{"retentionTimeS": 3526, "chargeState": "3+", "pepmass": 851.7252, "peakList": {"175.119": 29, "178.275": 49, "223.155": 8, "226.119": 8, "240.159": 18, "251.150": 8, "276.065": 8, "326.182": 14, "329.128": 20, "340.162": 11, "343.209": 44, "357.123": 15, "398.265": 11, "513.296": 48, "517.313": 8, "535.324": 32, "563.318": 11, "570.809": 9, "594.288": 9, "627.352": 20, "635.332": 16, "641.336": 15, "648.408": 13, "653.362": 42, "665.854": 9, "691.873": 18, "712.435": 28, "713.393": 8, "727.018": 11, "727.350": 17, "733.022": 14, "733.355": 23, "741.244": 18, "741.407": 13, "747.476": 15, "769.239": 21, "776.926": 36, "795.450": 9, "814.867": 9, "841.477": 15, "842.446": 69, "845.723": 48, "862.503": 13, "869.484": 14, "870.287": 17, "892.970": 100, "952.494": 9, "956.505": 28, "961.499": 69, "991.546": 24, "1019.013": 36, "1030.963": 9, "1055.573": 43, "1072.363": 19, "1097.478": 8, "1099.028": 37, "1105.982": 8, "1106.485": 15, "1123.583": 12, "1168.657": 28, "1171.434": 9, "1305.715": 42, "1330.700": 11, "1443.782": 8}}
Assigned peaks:
- y1, 175.119
- y3, 343.209
- y6, 713.393
- y8, 869.484
- y9^2, 513.296
- y10^2, 570.809
- y11^2, 627.352
- y12^2, 691.873
- y13^2, 741.407
- y14^2, 776.926
- y15^2, 842.446
- y16^2, 892.970
- y17^2, 961.499
- y18^2, 1019.013
- y19^2, 1099.028
- y19^3, 733.022
- b3, 357.123
- b6, 769.239
- b7, 870.287
- b9, 1072.363
- b10, 1171.434
- b19^2, 1105.982
- y3-17, 326.182
- y10-17, 1123.583
- y17-18^2, 952.494
- b19-17^2, 1097.478
- a3, 329.128
- a6, 741.244
- precursor-18^3, 845.723
- internal C(+57.02)D, 276.065
- y19^3 M+1, 733.355
- b19^2 M+1, 1106.485
Candidate peptides:
- C(+57.02)N(-17.03)VC(+57.02)DHTMAVEIDRGVIQEPAR - 0.75

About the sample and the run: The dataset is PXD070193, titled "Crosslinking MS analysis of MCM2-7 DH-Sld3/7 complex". Derived from Saccharomyces cerevisiae. Experimental condition: run type: fraction series; material: purified MCM2-7 double hexamer-Sld3/Sld7 protein complex; treatment: BS3 crosslinking; dose: 5 mM BS3; extract: tryptic peptides, size exclusion enriched crosslinked peptides; fraction: SEC fraction 9. Digested with trypsin. MS used: Orbitrap Fusion Lumos.